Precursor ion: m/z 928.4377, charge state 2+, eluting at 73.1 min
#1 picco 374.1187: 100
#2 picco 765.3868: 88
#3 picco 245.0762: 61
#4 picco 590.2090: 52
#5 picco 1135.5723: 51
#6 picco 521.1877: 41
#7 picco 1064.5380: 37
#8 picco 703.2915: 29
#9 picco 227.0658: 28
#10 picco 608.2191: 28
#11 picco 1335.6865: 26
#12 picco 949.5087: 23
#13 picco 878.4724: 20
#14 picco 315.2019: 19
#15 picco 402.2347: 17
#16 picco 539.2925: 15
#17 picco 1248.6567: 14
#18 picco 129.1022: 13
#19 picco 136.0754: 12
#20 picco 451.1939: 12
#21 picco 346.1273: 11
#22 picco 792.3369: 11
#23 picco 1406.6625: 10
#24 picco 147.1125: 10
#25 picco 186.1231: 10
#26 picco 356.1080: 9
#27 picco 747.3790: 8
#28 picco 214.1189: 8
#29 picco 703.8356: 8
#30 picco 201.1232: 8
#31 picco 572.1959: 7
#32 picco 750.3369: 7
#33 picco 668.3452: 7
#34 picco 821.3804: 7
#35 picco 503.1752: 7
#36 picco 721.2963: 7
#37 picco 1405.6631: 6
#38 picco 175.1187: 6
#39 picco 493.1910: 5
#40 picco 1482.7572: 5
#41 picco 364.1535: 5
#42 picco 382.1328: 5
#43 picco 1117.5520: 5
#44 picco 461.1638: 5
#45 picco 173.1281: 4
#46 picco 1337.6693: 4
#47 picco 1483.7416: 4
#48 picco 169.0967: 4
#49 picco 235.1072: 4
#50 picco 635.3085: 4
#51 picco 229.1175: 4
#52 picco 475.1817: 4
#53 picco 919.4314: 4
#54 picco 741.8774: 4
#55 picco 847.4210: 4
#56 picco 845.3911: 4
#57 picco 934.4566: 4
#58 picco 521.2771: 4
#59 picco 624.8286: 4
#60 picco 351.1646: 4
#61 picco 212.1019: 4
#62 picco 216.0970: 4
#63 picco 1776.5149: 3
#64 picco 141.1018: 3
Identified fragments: 147.1125 y1 +K, 315.2019 y3 +PA, 402.2347 y4 +S, 539.2925 y5 +H, 765.3868 y7 +PE, 878.4724 y8 +L, 949.5087 y9 +A, 1064.5380 y10 +D, 1135.5723 y11 +A, 1248.6567 y12 +L, 624.8286 y12^2, 1335.6865 y13 +S, 1482.7572 y14 +F, 741.8774 y14^2, 245.0762 b2 +[Acetyl]-SD, 374.1187 b3 +E, 521.1877 b4 +F, 608.2191 b5 +S, 721.2963 b6 +L, 792.3369 b7 +A, 129.1022 y1-H2O, 201.1232 y2-NH3, 521.2771 y5-H2O, 747.3790 y7-H2O, 1117.5520 y11-H2O, 227.0658 b2-H2O, 356.1080 b3-H2O, 503.1752 b4-H2O, 590.2090 b5-H2O, 703.2915 b6-H2O, 346.1273 a3, 493.1910 a4, 919.4314 p-H2O^2, 141.1018 int. PA-CO, 169.0967 int. PA, 235.1072 int. FS, 451.1939 int. PEHS
Call: [Acetyl]-SDEFSLADALPEHSPAK 0.99
Elemental formula: C81H122N20O30 | Monoisotopic mass: 1854.8636 Da | Cleavages seen: 13 of 16 | Source protein: MAPK-interacting and spindle-stabilizing protein-like (MAPK1IP1L, Q8NDC0) | Location: 2-18 | Neutral mass: 1854.861 Da | Order not fixed by the main ion series: S1-D2, P11-E12, P15-A16

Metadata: Origin (species): Homo sapiens. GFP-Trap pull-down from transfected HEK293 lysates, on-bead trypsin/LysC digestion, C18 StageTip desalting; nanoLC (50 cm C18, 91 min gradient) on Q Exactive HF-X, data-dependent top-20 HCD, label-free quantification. The protein sample was treated with trypsin for digestion. Instrument: Q Exactive HF-X (fragmentation by HCD).